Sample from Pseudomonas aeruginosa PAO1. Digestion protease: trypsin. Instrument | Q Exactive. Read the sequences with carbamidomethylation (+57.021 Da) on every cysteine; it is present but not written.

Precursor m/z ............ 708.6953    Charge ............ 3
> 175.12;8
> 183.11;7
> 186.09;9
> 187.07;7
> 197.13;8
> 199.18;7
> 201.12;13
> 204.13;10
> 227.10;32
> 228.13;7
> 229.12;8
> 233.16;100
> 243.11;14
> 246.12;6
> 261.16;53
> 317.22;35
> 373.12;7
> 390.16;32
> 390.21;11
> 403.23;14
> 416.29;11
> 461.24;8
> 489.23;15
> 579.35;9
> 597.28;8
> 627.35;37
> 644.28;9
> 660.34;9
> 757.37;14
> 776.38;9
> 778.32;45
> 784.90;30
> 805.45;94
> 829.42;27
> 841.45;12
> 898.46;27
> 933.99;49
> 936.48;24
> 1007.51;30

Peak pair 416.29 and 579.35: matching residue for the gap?
Peak-to-peak difference 163.06; matches tyrosine (Y), residue mass 163.06.

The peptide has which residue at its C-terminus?
That is lysine (K).

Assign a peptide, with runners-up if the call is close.
FIELSGEVNQAMPEYVLGK (0.99)

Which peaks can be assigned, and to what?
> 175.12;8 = unassigned
> 183.11;7 = internal-LS-H2O
> 186.09;9 = unassigned
> 187.07;7 = internal-GE
> 197.13;8 = unassigned
> 199.18;7 = unassigned
> 201.12;13 = internal-LS
> 204.13;10 = y2
> 227.10;32 = internal-PE
> 228.13;7 = unassigned
> 229.12;8 = internal-EV
> 233.16;100 = a2
> 243.11;14 = internal-NQ
> 246.12;6 = unassigned
> 261.16;53 = b2
> 317.22;35 = y3
> 373.12;7 = unassigned
> 390.16;32 = internal-PEY
> 390.21;11 = b3
> 403.23;14 = y7++
> 416.29;11 = y4
> 461.24;8 = unassigned
> 489.23;15 = internal-PEYV
> 579.35;9 = y5
> 597.28;8 = unassigned
> 627.35;37 = unassigned
> 644.28;9 = unassigned
> 660.34;9 = unassigned
> 757.37;14 = unassigned
> 776.38;9 = b7
> 778.32;45 = unassigned
> 784.90;30 = unassigned
> 805.45;94 = y7
> 829.42;27 = unassigned
> 841.45;12 = unassigned
> 898.46;27 = unassigned
> 933.99;49 = unassigned
> 936.48;24 = y8
> 1007.51;30 = y9

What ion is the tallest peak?
The ion a2 gives the peak at m/z 233.16; it corresponds to the first 2 residues (FI), charge 1+, minus CO.

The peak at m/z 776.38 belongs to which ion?
mz=776.38; ion=b7; description=the first 7 residues (FIELSGE), charge 1+